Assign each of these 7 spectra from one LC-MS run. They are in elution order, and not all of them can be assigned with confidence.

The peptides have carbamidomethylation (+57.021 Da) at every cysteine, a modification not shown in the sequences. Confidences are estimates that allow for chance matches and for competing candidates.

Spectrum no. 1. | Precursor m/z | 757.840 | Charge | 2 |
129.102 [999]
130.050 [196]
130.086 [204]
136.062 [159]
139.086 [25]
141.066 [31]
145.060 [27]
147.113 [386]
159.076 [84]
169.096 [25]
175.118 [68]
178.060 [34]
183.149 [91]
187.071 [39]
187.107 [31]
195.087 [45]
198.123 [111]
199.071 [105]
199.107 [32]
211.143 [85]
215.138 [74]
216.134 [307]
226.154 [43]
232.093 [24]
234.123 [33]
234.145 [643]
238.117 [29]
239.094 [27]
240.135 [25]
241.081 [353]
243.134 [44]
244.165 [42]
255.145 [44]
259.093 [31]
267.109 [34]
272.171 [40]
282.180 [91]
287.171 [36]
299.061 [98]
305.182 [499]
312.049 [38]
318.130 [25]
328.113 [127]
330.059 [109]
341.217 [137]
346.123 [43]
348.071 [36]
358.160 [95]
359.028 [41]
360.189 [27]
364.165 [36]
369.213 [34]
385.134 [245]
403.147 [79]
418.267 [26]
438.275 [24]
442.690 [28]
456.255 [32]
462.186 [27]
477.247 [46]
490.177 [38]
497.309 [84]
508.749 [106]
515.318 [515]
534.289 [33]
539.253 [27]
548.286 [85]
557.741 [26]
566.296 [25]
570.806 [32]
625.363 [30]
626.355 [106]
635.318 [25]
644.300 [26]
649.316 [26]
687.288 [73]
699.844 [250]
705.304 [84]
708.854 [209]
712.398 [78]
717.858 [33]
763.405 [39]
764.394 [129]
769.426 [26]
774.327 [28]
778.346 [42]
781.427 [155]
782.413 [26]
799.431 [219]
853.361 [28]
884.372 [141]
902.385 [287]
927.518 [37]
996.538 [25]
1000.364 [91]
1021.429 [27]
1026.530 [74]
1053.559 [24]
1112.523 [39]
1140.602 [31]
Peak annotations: y1-H2O at 129.102, b1 at 130.050, y1-NH3 at 130.086, internal-AS-H2O at 141.066, internal-SG at 145.060, y1 at 147.113, internal-AS at 159.076, internal-PL-CO at 183.149, internal-PL at 211.143, y2-H2O at 216.134, internal-SGS at 232.093, y2 at 234.145, b2-H2O at 241.081, b2 at 259.093, internal-PLA at 282.180, y3-H2O at 287.171, y3 at 305.182, a3 at 318.130, b3-H2O at 328.113, b3 at 346.123, internal-SGSK at 360.189, internal-PLAS at 369.213, b4-H2O at 385.134, b4 at 403.147, y4 at 418.267, b5 at 490.177, y5-H2O at 497.309, y5 at 515.318, y6-H2O at 625.363, y6-NH3 at 626.355, b7-H2O at 687.288, b7 at 705.304, precursor-H3PO4++ at 708.854, y7-H3PO4 at 712.398, b8-H3PO4 at 774.327, y8-H3PO4 at 799.431, b9-H3PO4 at 902.385, y9-H3PO4 at 927.518, b9 at 1000.364, y10 at 1112.523
Best hit: [Acetyl]-SESGSKSS[Phospho]QPLASK (good, 95%)
Calculated monoisotopic mass: 1513.6661 Da; Share of listed intensity explained: 67%; Bond coverage: 11 of 13

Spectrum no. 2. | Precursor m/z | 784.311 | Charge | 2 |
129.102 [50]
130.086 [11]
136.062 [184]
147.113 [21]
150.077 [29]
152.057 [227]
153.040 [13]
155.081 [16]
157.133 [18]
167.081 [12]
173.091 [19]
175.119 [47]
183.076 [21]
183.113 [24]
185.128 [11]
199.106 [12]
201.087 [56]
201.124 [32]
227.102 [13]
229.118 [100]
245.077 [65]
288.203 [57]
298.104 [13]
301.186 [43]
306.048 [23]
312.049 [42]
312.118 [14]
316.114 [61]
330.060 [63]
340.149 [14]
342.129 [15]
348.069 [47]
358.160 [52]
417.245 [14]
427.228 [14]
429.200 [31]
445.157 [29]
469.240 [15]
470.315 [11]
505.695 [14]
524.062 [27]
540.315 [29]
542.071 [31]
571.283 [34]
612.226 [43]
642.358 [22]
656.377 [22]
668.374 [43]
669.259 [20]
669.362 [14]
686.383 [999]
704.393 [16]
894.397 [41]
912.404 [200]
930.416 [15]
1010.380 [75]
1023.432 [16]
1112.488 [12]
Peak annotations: y1-H2O at 129.102, y1-NH3 at 130.086, y1 at 147.113, a2 at 201.124, b2 at 229.118, internal-DEA-H2O at 298.104, y3 at 301.186, internal-DEA at 316.114, b3-H2O at 340.149, internal-PED at 342.129, b3 at 358.160, y5-H3PO4 at 427.228, b4 at 429.200, internal-DEAE at 445.157, y10++ at 505.695, y7-H3PO4 at 571.283, y7 at 669.259, y10-H3PO4 at 912.404, y10 at 1010.380, y12-H3PO4 at 1112.488
Best hit: LDEAEPEDSGGS[Phospho]PGK (good, 90%) / LDEAEPEDS[Phospho]GGSPGK (speculative, 5%)
Calculated monoisotopic mass: 1566.6087 Da; Share of listed intensity explained: 26%; Bond coverage: 7 of 14

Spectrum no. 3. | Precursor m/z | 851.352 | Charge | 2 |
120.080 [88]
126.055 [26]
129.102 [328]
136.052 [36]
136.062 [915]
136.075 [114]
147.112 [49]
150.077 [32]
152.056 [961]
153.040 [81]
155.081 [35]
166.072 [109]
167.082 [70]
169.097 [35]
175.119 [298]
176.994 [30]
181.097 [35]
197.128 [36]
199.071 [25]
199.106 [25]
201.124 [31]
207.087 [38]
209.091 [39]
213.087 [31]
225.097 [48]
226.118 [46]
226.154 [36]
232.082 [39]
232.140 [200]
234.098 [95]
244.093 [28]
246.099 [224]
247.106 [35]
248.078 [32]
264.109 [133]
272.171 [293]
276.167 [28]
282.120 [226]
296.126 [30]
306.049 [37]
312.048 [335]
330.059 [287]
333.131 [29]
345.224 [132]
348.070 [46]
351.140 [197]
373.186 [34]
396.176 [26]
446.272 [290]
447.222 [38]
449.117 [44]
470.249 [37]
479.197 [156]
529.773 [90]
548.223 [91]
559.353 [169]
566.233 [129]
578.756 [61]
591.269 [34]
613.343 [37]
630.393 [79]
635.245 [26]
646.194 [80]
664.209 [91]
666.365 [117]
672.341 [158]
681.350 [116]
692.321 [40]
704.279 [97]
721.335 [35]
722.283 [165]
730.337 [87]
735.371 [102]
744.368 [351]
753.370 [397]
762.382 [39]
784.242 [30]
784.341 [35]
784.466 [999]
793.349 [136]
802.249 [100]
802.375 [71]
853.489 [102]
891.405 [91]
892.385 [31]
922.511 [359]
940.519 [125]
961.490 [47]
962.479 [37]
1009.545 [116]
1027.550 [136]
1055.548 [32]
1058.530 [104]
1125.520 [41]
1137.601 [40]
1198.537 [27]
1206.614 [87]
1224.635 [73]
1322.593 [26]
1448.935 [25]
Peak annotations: y1 at 175.119, internal-PGA at 226.118, y2 at 232.140, b3-H2O at 264.109, b3 at 282.120, y3 at 345.224, b4-H3PO4 at 351.140, y4 at 446.272, b4 at 449.117, b5-H3PO4 at 479.197, y5 at 559.353, b6-H3PO4 at 566.233, y6 at 630.393, b6-H2O at 646.194, b6 at 664.209, y14-H3PO4++ at 730.337, y8 at 784.466, y9-H3PO4 at 853.489, y10-H3PO4 at 940.519, y11-H3PO4 at 1027.550, y11 at 1125.520
Best hit: GSHS[Phospho]QSSS[Phospho]PGALTLGR (good, 95%) / GSHS[Phospho]QSS[Phospho]SPGALTLGR (speculative, 5%)
Calculated monoisotopic mass: 1700.6920 Da; Share of listed intensity explained: 31%; Bond coverage: 11 of 15

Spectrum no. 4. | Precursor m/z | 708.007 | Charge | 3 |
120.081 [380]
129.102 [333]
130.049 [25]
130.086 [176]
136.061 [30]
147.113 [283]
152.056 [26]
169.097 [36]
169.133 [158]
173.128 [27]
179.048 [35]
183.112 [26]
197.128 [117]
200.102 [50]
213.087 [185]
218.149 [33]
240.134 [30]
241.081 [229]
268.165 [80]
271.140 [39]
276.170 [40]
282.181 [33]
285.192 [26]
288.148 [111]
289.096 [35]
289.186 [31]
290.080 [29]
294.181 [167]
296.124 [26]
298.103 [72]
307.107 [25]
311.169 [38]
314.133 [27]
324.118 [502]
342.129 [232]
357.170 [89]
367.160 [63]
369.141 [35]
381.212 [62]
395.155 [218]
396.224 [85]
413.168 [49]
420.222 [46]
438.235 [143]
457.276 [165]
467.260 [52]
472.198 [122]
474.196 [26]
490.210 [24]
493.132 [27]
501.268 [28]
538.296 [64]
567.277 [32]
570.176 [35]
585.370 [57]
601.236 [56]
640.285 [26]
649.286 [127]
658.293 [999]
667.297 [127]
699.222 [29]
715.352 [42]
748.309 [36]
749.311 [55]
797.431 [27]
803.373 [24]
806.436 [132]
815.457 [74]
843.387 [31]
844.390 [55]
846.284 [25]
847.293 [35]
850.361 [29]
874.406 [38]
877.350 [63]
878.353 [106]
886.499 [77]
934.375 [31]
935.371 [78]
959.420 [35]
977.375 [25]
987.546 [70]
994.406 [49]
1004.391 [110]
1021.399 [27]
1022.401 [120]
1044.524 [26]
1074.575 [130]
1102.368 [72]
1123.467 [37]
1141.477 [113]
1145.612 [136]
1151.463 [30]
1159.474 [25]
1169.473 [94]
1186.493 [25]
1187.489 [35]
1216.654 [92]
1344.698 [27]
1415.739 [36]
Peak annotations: y1-H2O at 129.102, y1-NH3 at 130.086, y1 at 147.113, y2 at 218.149, internal-PAA at 240.134, b2-H3PO4 at 241.081, internal-APV at 268.165, internal-AQA at 271.140, y3 at 289.186, internal-PAAA at 311.169, b3-H3PO4 at 342.129, internal-PVAQ at 396.224, b4-H3PO4 at 413.168, y5 at 457.276, internal-PVAQA at 467.260, b4-H2O at 493.132, internal-PVAQAA at 538.296, y6 at 585.370, y17-H2O++ at 797.431, y17++ at 806.436, y8 at 815.457, y9 at 886.499, y10 at 987.546, y11 at 1074.575, y12 at 1145.612, y13 at 1216.654, y14 at 1344.698, y15 at 1415.739
Best hit: [Acetyl]-S[Phospho]ETAPVAQAASTATEKPAAAK (fair, 80%) / [Acetyl]-SET[Phospho]APVAQAASTATEKPAAAK (speculative, 20%)

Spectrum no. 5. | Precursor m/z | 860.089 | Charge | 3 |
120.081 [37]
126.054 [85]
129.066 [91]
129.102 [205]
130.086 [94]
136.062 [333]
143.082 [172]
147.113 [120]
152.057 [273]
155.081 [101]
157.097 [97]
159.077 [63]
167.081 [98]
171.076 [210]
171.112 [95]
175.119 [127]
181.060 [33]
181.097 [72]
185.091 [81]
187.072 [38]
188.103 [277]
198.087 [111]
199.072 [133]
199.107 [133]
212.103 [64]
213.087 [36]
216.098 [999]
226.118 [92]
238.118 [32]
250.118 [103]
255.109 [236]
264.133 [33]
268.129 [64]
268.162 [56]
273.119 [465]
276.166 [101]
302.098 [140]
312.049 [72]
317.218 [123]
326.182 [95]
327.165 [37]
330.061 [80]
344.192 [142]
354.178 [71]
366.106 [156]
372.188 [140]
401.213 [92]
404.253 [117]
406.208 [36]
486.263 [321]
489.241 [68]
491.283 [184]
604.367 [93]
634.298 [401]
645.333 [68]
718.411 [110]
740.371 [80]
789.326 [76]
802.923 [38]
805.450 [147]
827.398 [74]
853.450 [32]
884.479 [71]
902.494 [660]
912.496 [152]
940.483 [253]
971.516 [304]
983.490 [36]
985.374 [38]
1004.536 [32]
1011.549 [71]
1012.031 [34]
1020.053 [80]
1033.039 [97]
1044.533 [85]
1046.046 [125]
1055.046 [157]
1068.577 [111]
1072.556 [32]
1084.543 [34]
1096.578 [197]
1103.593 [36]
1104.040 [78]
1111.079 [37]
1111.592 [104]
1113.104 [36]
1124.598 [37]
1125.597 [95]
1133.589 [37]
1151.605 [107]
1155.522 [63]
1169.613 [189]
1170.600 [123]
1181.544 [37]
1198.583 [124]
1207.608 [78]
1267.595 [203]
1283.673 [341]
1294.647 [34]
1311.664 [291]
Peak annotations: y1-H2O at 129.102, y1-NH3 at 130.086, y1 at 147.113, internal-PG at 155.081, internal-GV at 157.097, internal-TG at 159.077, internal-PS-H2O at 167.081, internal-GI at 171.112, internal-PT-H2O at 181.097, internal-PS at 185.091, a2 at 188.103, b2-H2O at 198.087, b2-NH3 at 199.072, internal-PT at 199.107, b2 at 216.098, b3-H2O at 255.109, b3 at 273.119, y3 at 317.218, a4 at 344.192, b4-H2O at 354.178, internal-PTS[Phospho] at 366.106, b4 at 372.188, y4 at 404.253, y10-H3PO4++ at 486.263, y5 at 491.283, y6 at 604.367, y12++ at 634.298, y7 at 718.411, y8 at 805.450, y9-H2O at 884.479, y9 at 902.494, y10-H3PO4 at 971.516, y22-H3PO4++ at 1055.046, y11-H3PO4 at 1072.556, y22++ at 1104.040, y12-H3PO4 at 1169.613, b13-NH3 at 1181.544, b13 at 1198.583, y12 at 1267.595, a14 at 1283.673, b14-NH3 at 1294.647, b14 at 1311.664
Best hit: NTGVSSASRPSPGIPTS[Phospho]PSNLSSGLK (firm, 98%)
Calculated monoisotopic mass: 2577.2436 Da; Share of listed intensity explained: 61%; Bond coverage: 13 of 25

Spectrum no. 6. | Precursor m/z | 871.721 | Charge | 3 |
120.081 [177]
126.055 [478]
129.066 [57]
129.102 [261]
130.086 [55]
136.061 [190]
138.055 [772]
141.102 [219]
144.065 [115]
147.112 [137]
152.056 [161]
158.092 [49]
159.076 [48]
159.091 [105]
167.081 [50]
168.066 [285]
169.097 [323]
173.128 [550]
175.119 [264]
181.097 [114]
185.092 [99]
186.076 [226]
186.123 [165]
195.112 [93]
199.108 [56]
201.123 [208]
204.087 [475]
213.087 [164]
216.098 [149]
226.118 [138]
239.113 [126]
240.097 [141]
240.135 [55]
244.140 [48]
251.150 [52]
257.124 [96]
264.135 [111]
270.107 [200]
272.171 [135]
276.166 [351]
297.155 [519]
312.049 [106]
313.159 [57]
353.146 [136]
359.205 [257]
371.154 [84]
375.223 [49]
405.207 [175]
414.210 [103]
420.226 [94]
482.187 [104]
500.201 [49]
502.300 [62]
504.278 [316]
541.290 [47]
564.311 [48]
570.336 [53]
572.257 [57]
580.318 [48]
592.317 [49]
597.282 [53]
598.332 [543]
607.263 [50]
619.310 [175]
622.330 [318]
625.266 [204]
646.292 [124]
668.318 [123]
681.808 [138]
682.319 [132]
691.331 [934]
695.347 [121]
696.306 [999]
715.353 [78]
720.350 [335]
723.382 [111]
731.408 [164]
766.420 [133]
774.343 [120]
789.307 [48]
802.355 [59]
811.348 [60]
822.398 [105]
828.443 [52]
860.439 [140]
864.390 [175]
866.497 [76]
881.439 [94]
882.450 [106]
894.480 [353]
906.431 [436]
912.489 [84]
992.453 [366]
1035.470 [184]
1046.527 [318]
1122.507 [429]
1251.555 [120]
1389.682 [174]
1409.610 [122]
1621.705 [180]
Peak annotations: y1-NH3 at 158.092, imm(W) at 159.091, y1 at 175.119, internal-APA at 240.135, b2 at 244.140, internal-PDG at 270.107, y2 at 276.166, internal-PAQ at 297.155, b3-H3PO4 at 313.159, internal-PDGT at 371.154, y3 at 405.207, b4-H3PO4 at 414.210, internal-PDGTE at 500.201, y4 at 504.278, b6-H3PO4 at 598.332, b5-H2O at 607.263, y5 at 619.310, b5 at 625.266, b13++ at 681.808, b6 at 696.306, y6 at 720.350, b8-H3PO4 at 766.420, y14-H2O++ at 802.355, y14++ at 811.348, b8 at 864.390, b9-H3PO4 at 894.480, y7 at 906.431, b9 at 992.453, y8 at 1035.470, y9 at 1122.507, y10 at 1251.555, y12 at 1409.610, y14 at 1621.705
Best hit: RSS[Phospho]TLAPAQPDGTESEWTDVETR (fair, 80%) / RS[Phospho]STLAPAQPDGTESEWTDVETR (speculative, 10%) / RSST[Phospho]LAPAQPDGTESEWTDVETR (speculative, 10%)

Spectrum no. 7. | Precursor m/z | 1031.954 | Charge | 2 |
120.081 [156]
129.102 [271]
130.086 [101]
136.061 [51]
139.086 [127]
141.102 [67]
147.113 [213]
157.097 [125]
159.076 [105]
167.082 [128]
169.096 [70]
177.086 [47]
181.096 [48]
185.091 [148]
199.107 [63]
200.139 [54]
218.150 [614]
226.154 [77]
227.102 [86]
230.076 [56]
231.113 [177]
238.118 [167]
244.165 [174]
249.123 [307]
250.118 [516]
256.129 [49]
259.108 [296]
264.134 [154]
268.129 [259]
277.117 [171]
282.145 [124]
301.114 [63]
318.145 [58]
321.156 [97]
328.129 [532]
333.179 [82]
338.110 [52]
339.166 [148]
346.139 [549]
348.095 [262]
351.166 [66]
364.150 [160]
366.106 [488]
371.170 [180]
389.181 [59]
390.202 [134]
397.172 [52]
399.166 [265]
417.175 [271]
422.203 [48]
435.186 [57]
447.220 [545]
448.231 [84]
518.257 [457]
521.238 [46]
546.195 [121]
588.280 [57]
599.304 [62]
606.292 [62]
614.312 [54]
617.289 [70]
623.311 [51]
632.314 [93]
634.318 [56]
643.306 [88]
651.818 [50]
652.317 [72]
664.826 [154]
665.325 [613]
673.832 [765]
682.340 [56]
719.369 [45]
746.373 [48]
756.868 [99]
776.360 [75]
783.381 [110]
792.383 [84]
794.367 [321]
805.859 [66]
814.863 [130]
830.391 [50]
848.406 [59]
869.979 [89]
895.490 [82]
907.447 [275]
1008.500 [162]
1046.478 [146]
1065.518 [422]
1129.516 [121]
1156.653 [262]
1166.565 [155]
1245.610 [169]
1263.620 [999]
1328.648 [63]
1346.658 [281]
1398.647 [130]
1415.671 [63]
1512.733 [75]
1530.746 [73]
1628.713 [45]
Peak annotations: imm(F) at 120.081, y1-H2O at 129.102, y1-NH3 at 130.086, internal-AP-CO at 141.102, y1 at 147.113, internal-PS-CO at 157.097, internal-SA at 159.076, internal-PS-H2O at 167.082, internal-AP at 169.096, internal-PT-H2O at 181.096, internal-PS at 185.091, internal-PT at 199.107, y2-H2O at 200.139, y2 at 218.150, internal-GGD at 230.076, internal-SAP-H2O at 238.118, a2 at 249.123, internal-SAP at 256.129, b2-H2O at 259.108, b2 at 277.117, internal-AGGD at 301.114, y3 at 333.179, b3-H2O at 346.139, internal-PST[Phospho]-H2O at 348.095, b3 at 364.150, internal-PST[Phospho] at 366.106, y4 at 390.202, b4-H2O at 417.175, b4 at 435.186, y5 at 447.220, y6 at 518.257, internal-PTGTLE at 599.304, y13-H2O++ at 623.311, y13++ at 632.314, y7 at 665.325, y14-H3PO4++ at 673.832, y8-H2O at 776.360, y8 at 794.367, y16-H2O++ at 805.859, y16++ at 814.863, y9 at 907.447, y10 at 1008.500, y11 at 1065.518, y12 at 1166.565, y13-H2O at 1245.610, y13 at 1263.620, y14-H3PO4 at 1346.658, y16-H3PO4 at 1530.746, y16 at 1628.713
Best hit: EFSAPST[Phospho]PTGTLEFAGGDAK (good, 95%)
Calculated monoisotopic mass: 2061.8932 Da; Share of listed intensity explained: 65%; Bond coverage: 16 of 19

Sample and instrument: The biological source of the sample is Mus musculus. Lysis in 8 M urea/HEPES with phosphatase inhibitors, reduction with DTT, alkylation with iodoacetamide, immobilized trypsin digestion, AssayMAP Bravo desalting and TiO2 phosphopeptide enrichment; LC-MS/MS on a Q Exactive. Recorded for this sample: extract: phosphopeptides (titanium dioxide enrichment). Protein digestion was performed with trypsin. For these measurements the instrument was Q Exactive.